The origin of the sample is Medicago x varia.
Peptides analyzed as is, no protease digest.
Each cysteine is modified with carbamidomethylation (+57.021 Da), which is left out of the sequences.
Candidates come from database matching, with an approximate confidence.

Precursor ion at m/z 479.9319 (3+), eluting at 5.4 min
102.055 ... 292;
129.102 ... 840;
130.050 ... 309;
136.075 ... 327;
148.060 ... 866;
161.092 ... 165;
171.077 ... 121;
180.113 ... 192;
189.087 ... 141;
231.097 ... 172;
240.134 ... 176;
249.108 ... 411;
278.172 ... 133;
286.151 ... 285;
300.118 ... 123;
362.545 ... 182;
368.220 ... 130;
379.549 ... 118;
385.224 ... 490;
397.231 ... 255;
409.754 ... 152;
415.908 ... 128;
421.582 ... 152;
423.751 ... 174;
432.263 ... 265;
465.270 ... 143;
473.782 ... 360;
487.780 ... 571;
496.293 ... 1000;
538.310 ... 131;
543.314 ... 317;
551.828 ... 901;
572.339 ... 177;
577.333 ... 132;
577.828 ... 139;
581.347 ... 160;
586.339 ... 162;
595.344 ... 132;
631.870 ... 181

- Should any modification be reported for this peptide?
  No modification to report.

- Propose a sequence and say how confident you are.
  REIRKYQKSTE
Confidence in the match: near certain

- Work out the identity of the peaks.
  * 551.828 = b8 2+
* 148.060 = y1
* 487.780 = b7 2+
* 249.108 = y2
* 136.075 = Y immonium
* 543.314 = b8-NH3 2+
* 130.050 = y1-H2O
* 102.055 = E immonium
* 286.151 = b2
* 423.751 = b6 2+
* 231.097 = y2-H2O
* 161.092 = ST-CO internal
* 586.339 = b9-H2O 2+
* 189.087 = ST internal
* 278.172 = b4 2+
* 595.344 = b9 2+
* 538.310 = b4-NH3
* 171.077 = ST-H2O internal

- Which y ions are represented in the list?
  y1 and y2.

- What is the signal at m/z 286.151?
  The annotation at m/z 286.151 is b2, which stands for the first 2 residues (RE), charge 1+.

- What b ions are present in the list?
  b2, b4, b6, b7, b8 and b9.

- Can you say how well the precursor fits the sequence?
  Theoretical m/z = 479.9318, thus error = +0.2 ppm.